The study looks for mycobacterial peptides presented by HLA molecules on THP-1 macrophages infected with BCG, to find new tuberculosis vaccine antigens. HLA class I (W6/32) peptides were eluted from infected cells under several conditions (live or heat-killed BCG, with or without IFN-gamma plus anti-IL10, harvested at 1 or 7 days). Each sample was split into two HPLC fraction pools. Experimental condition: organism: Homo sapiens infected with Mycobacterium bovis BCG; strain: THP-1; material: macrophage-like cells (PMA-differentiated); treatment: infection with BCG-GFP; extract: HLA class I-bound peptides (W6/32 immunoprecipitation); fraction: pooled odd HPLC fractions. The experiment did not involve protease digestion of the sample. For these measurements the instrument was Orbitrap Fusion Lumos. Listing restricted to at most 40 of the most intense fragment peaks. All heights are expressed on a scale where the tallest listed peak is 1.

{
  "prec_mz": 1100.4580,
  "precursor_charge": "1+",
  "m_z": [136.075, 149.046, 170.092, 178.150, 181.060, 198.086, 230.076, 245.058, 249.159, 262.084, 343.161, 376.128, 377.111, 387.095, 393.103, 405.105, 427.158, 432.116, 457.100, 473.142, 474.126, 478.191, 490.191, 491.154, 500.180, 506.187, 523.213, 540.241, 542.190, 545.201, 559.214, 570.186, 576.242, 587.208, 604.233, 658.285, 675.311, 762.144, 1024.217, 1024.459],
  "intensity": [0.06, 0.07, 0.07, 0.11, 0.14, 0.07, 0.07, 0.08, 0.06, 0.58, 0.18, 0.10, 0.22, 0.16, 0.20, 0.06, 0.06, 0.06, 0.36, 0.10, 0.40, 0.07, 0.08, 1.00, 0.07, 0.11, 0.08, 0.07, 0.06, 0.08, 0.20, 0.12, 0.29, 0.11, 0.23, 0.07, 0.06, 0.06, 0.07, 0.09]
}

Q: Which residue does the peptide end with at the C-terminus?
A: Tyrosine, symbol Y.

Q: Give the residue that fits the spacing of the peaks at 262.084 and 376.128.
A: The spacing comes out at 114.044. That corresponds to asparagine (N), residue mass 114.043.

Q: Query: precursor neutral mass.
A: 1099.451 Da, where the mass equals 1 times (m/z − 1.00728).

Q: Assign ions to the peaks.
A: 262.08 (b(2) +NM[+15.9949]), 376.13 (b(3) +N), 491.15 (b(4) +D), 604.23 (b(5) +L), 198.09 (b(2)-CH4SO), 427.16 (b(4)-CH4SO), 473.14 (b(4)-H2O), 474.13 (b(4)-NH3), 540.24 (b(5)-CH4SO), 587.21 (b(5)-NH3), 576.24 (a(5)), 230.08 (internal ND), 343.16 (internal NDL), 377.11 (internal M[+15.9949]ND), 136.08 (Imm-Y)

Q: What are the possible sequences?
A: NM[+15.9949]NDLVSEY
Est. probability: 98%
Alternative assignments: -

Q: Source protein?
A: Tubulin beta-3 chain (TUBB3, Q13509, Homo sapiens), residues 414 to 422 (other genes whose proteins hold it: 8).

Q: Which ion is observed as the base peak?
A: m/z 491.154, ion b(4), the first 4 residues (NMND), charge 1+.

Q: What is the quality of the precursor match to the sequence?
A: Expected m/z 1100.4565; deviation +1.4 ppm.

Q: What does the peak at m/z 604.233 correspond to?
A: Identity of m/z 604.233: b(5) - the first 5 residues (NMNDL), charge 1+.